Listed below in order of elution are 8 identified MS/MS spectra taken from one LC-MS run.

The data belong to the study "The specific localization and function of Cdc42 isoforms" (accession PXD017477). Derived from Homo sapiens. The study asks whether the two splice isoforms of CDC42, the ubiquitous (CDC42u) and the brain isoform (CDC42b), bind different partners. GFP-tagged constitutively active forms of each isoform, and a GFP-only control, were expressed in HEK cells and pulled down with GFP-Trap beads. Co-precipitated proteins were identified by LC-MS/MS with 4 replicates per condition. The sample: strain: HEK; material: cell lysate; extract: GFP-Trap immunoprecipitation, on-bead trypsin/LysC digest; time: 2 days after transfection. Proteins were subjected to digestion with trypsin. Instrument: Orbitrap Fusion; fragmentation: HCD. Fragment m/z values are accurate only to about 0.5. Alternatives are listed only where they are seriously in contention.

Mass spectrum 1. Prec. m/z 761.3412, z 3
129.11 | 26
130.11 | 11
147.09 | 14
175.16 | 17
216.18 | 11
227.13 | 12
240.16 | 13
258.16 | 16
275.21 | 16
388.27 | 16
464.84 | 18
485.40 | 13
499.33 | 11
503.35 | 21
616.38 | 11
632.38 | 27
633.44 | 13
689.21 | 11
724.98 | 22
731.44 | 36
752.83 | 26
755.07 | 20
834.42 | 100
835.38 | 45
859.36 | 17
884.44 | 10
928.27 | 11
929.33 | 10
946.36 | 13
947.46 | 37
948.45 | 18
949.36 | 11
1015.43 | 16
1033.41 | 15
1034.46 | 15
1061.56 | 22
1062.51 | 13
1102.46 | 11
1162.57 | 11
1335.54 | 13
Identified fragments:
y1 147.09
y2 275.21
y3 388.27
y4 503.35
y5 632.38
y6 731.44
y7 834.42
y8 947.46
y9 1061.56
y10 1162.57
b2 258.16
b7 859.36
b8 946.36
b9 1033.41
b12 1335.54
b13^2+ 724.98
y1-H2O 129.11
b2-H2O 240.16
b9-H2O 1015.43
b10-H2O 1102.46
b5 or y11-H2O^2+ 616.38
y5 isotope 633.44
y7 isotope 835.38
y8 isotope 948.45
y9 isotope 1062.51
Best hit: KENEDENSSSTNLCVEDLQK
Match probability: 0.90
Not ruled out: none found
From protein: Lymphoid-specific helicase (HELLS, Q9NRZ9)

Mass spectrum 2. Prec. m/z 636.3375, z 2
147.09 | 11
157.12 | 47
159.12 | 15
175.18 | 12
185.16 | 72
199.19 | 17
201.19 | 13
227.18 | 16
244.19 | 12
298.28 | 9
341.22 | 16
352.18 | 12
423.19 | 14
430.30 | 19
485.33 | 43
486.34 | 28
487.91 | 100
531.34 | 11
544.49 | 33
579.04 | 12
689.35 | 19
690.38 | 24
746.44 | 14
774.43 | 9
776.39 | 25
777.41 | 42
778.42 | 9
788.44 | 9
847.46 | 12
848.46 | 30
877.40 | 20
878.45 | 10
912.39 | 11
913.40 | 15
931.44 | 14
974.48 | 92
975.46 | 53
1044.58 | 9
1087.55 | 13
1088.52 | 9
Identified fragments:
y1 147.09
y4 430.30
y5 531.34
y7 774.43
y8 877.40
y9 974.48
y9^2+ 487.91
y10 1087.55
y10^2+ 544.49
b2 185.16
b3 298.28
a2 157.12
y8 isotope 878.45
y9 isotope 975.46
y10 isotope 1088.52
Best hit: AILPCQDTPSVK
Match probability: 0.90
Not ruled out: none found
From protein: Leukotriene A-4 hydrolase (LTA4H, P09960)

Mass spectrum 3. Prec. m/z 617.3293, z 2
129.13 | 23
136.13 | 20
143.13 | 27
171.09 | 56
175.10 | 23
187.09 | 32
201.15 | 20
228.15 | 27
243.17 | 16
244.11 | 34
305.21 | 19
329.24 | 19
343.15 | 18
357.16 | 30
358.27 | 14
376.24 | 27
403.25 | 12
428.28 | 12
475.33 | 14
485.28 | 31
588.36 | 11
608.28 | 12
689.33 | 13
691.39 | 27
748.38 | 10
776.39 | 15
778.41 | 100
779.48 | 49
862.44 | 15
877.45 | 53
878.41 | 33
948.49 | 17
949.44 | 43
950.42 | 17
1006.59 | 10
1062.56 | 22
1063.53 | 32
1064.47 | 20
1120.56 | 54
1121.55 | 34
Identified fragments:
y3 305.21
y4 376.24
y5 475.33
y6 588.36
y7 691.39
y8 778.41
y9 877.45
y10 1006.59
y11 1063.53
y12 1120.56
b2 171.09
b3 228.15
b4 357.16
y1-H2O 129.13
a2 143.13
a4 329.24
a5 428.28
precursor-H2O^2+ 608.28
y8 isotope 779.48
y9 isotope 878.41
y11 isotope 1064.47
y12 isotope 1121.55
Best hit: LGGEVSCLVAGTK
Match probability: 0.90
Not ruled out: none found
From protein: Electron transfer flavoprotein subunit alpha, mitochondrial (ETFA, P13804)

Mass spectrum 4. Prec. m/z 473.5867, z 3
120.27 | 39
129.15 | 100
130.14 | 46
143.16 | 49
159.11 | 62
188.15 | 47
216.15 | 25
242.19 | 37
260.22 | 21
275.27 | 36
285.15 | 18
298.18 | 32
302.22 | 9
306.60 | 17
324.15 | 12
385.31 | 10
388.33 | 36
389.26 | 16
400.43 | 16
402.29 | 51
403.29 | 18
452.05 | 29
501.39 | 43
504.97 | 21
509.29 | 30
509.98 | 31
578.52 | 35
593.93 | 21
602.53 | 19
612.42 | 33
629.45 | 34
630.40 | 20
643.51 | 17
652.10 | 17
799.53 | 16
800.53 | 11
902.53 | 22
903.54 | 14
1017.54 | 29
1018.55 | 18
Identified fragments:
y2 275.27
y3 388.33
y4 501.39
y5 629.45
y7 799.53
y7^2+ 400.43
y8 902.53
y8^2+ 452.05
y9 1017.54
y9^2+ 509.29
y10^2+ 602.53
b2 216.15
y1-H2O 129.15
y5-NH3 612.42
a2 188.15
b3 or y10^3+ 402.29
W immonium 159.11
y8 isotope 903.54
y9 isotope 1018.55
Best hit: NTWDCGLQILKK
Match probability: 0.90
Not ruled out: none found
From protein: Tricarboxylate transport protein, mitochondrial (SLC25A1, P53007)

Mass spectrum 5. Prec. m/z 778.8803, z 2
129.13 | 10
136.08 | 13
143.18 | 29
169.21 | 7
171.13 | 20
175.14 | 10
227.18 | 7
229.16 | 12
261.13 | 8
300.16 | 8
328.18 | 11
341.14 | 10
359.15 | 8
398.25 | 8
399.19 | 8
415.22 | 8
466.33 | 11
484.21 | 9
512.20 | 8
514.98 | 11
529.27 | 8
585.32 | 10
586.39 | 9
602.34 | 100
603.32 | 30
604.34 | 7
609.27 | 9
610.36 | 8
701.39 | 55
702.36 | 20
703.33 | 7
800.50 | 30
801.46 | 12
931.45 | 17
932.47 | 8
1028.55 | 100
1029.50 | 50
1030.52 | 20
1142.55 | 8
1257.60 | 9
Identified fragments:
y1 175.14
y5 602.34
y6 701.39
y7 800.50
y8 931.45
y8^2+ 466.33
y9 1028.55
y9^2+ 514.98
y10 1142.55
y11 1257.60
b2 171.13
b3 300.16
b4 415.22
b5 529.27
y5-NH3 585.32
b5-NH3 512.20
b6-NH3 609.27
a2 143.18
y5 isotope 603.32
y6 isotope 702.36
y7 isotope 801.46
y8 isotope 932.47
y9 isotope 1029.50
Best hit: GIEDNPMVVPLCNR
Match probability: 0.90
Not ruled out: none found
From protein: Valine--tRNA ligase (VARS1, P26640)

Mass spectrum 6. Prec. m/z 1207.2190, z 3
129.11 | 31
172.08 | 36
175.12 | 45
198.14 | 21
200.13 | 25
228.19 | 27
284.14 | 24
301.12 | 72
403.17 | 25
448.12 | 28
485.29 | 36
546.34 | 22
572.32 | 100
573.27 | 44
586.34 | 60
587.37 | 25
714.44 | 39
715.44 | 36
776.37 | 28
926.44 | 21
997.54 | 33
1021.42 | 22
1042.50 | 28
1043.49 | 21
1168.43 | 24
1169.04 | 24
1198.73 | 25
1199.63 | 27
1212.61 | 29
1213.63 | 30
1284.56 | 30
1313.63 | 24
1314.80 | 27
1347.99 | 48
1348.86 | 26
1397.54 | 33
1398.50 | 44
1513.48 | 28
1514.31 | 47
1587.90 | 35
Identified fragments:
y1 175.12
y4 572.32
y8 1042.50
y10 1212.61
y11 1313.63
y19^2+ 1168.43
y22^2+ 1347.99
y23^2+ 1397.54
y25^2+ 1513.48
b2 172.08
b3 301.12
b4 448.12
b8 926.44
b3-NH3 284.14
y17-NH3^2+ or y17-H2O^2+ 1021.42
y4 isotope 573.27
y8 isotope 1043.49
Best hit: GNEFFCEVDEDYIQDKFNLTGLNEQVPHYR
Match probability: 0.90
Not ruled out: none found
From protein: Casein kinase II subunit beta (CSNK2B, P67870)

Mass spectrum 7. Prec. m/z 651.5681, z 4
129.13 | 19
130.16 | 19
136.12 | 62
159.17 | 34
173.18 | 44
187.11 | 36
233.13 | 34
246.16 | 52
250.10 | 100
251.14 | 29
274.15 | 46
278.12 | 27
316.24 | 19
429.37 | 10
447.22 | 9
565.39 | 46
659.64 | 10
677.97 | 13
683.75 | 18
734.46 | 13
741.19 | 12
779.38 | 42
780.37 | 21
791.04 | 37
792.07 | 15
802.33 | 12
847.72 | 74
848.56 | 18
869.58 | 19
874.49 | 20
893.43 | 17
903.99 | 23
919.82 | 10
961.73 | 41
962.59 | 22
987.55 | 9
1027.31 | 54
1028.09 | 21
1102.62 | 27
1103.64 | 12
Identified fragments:
y6 779.38
y11^2+ 683.75
y13^2+ 791.04
y14^2+ 847.72
y14^3+ 565.39
y17^2+ 1027.31
b2 278.12
y1-H2O 129.13
y7-H2O 874.49
b7-NH3 893.43
a2 250.10
y15^2+ or b15-H2O^2+ 903.99
y16^2+ or b16^2+ 961.73
Y immonium 136.12
W immonium 159.17
y6 isotope 780.37
Best hit: NYSWMDIITICKDKLPNYEEK
Match probability: 0.90
Not ruled out: none found
From protein: Acireductone dioxygenase (ADI1, Q9BV57)

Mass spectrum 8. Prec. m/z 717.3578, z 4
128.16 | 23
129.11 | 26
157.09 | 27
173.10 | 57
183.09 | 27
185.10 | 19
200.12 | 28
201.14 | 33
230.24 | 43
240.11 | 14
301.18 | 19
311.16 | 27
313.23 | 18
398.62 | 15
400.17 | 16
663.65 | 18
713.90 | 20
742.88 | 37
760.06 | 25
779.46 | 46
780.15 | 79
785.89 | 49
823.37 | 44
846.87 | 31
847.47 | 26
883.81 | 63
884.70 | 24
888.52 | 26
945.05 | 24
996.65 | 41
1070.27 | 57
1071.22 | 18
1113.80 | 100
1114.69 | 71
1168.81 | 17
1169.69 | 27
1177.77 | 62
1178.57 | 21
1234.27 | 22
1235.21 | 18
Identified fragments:
y12^2+ 760.06
y14^2+ 888.52
y15^2+ 945.05
y16^2+ 996.65
y17^2+ 1070.27
y17^3+ 713.90
y18^2+ 1113.80
y18^3+ 742.88
y19^2+ 1177.77
y20^2+ 1234.27
y20^3+ 823.37
y21^3+ 846.87
b2 201.14
b4 400.17
y1-H2O 157.09
y19-H2O^2+ 1168.81
b2-H2O 183.09
b3-H2O 311.16
a2 173.10
a3 301.18
a8 847.47
Best hit: VTQAIQSFCLEKIEEMLENAERER
Match probability: 0.90
Not ruled out: none found
From protein: Double-strand break repair protein MRE11 (MRE11, P49959)